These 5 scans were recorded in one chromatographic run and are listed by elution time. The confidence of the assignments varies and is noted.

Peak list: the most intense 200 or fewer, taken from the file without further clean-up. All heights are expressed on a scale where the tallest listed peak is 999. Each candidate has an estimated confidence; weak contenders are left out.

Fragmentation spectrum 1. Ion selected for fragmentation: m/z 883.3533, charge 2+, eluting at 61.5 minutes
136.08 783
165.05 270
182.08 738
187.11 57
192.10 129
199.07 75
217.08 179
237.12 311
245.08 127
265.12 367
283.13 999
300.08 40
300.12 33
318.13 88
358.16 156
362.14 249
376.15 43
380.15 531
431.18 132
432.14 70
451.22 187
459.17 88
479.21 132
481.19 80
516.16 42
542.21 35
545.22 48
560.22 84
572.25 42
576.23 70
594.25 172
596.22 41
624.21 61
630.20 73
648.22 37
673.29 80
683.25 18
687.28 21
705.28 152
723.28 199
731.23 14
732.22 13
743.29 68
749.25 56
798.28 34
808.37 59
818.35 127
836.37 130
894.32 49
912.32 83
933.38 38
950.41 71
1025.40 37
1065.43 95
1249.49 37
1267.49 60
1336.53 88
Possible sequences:
  YTDVDELNDSDSETY (prob. 99%)
Explained intensity: 83%; Protein match: Serine/threonine-protein phosphatase 6 regulatory ankyrin repeat subunit A (ANKRD28, O15084)
Peak identities: 136.08 Imm-Y, 182.08 y1, 199.07 int TD-18, 217.08 int TD, 237.12 a2, 245.08 int DE, 265.12 b2, 283.13 y2, 300.12 int SET-18, 318.13 int SET, 358.16 int DEL, 362.14 b3-18, 380.15 b3, 431.18 int TDVD, 432.14 int NDSD, 451.22 a4, 479.21 b4, 481.19 y4-18, 576.23 b5-18, 594.25 b5, 596.22 y5-18, 683.25 y6-18, 705.28 b6-18, 723.28 b6, 798.28 y7-18, 808.37 a7, 818.35 b7-18, 836.37 b7, 912.32 y8-18, 933.38 b8-17, 950.41 b8, 1025.40 y9-18, 1065.43 b9, 1249.49 b11-18, 1267.49 b11, 1336.53 b12-18

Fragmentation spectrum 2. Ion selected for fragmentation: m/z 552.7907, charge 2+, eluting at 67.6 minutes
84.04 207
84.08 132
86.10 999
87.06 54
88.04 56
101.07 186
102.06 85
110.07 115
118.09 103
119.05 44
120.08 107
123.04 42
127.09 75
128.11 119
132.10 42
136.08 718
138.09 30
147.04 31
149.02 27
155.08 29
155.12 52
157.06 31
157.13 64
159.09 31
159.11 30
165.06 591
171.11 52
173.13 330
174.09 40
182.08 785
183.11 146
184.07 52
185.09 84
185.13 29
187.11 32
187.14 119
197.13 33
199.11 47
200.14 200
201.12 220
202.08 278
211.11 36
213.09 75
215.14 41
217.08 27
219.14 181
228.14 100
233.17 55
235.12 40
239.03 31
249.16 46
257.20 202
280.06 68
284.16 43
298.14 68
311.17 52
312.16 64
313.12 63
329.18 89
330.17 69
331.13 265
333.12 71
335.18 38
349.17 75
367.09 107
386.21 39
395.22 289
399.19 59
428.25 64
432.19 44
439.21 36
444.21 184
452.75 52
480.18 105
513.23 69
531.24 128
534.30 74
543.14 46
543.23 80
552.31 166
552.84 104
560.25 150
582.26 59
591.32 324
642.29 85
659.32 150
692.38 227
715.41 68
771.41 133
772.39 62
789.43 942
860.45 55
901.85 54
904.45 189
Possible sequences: no reliable match

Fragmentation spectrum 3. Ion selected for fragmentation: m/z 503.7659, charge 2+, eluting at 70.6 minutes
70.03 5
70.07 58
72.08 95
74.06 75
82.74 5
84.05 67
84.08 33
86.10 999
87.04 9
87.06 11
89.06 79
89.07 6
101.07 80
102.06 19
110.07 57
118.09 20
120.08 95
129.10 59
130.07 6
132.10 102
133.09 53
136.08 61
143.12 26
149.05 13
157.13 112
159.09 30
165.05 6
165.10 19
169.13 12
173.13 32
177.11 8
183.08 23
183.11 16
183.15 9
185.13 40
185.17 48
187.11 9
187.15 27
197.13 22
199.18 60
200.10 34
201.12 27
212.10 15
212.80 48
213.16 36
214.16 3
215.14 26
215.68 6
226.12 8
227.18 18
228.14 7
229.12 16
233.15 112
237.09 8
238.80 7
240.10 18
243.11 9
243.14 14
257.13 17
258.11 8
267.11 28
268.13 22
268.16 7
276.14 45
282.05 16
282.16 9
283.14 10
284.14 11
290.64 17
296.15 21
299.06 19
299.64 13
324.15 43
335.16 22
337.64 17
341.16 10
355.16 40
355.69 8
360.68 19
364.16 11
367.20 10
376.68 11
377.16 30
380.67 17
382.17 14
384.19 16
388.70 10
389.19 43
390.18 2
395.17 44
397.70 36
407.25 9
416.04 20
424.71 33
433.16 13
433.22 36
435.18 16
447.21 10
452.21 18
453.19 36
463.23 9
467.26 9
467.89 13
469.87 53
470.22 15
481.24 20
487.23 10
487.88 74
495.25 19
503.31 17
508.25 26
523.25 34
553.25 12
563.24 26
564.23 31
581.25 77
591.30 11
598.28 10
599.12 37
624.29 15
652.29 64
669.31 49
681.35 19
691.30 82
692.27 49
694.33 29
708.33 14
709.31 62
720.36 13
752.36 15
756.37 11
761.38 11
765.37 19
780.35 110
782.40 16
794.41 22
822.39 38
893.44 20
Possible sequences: not identified

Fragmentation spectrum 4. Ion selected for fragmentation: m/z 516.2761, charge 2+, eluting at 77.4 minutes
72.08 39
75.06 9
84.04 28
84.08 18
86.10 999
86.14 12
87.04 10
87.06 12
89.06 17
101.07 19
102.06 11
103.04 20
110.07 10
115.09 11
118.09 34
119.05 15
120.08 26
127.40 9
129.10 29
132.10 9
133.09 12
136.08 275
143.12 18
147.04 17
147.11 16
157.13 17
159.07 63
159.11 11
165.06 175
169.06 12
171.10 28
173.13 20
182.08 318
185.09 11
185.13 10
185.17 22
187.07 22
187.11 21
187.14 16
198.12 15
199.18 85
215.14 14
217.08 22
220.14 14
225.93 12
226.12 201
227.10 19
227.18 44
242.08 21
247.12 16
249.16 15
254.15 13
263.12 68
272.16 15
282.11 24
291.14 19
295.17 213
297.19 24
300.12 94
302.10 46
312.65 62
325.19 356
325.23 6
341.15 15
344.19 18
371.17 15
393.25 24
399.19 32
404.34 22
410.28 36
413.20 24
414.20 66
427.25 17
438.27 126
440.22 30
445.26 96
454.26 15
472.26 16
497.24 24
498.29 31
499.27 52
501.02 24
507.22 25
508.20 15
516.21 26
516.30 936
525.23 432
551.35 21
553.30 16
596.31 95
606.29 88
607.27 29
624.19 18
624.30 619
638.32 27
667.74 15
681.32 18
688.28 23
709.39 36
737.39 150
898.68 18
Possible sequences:
  PSDPQVILY (prob. 95%)
Explained intensity: 61%; Protein match: Tetratricopeptide repeat protein 7A (TTC7A, Q9ULT0)
Peak identities: 84.04 Imm-Q-17, 86.10 Imm-L/I, 101.07 Imm-Q, 136.08 Imm-Y, 182.08 y1, 185.09 b2, 198.12 int PQ-28, 199.18 int IL-28, 226.12 int PQ, 227.18 int IL, 282.11 b3-18, 295.17 y2, 300.12 b3, 325.19 int PQV, 341.15 int DPQ, 438.27 int PQVI, 440.22 int DPQV, 497.24 a5, 507.22 b5-18, 508.20 b5-17, 525.23 b5, 596.31 a6, 606.29 b6-18, 607.27 b6-17, 624.30 b6, 709.39 a7, 737.39 b7

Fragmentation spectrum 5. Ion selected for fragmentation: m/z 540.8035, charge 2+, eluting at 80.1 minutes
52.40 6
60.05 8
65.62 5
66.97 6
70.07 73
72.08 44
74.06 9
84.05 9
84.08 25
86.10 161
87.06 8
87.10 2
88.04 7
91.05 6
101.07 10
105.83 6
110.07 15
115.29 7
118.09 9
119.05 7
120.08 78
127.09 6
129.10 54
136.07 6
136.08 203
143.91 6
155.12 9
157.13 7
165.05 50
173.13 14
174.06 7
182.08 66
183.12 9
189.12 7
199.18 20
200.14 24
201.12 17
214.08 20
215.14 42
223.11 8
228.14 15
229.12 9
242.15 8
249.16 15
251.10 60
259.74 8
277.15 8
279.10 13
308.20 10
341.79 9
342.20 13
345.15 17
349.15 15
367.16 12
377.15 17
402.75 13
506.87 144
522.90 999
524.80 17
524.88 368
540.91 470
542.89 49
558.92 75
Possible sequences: unidentified

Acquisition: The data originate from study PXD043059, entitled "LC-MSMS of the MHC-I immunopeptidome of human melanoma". Source species: Homo sapiens. Sample details: extract: MHC class I immunoprecipitated peptides. Peptides analyzed as is, no protease digest. Analysis was carried out on orbitrap.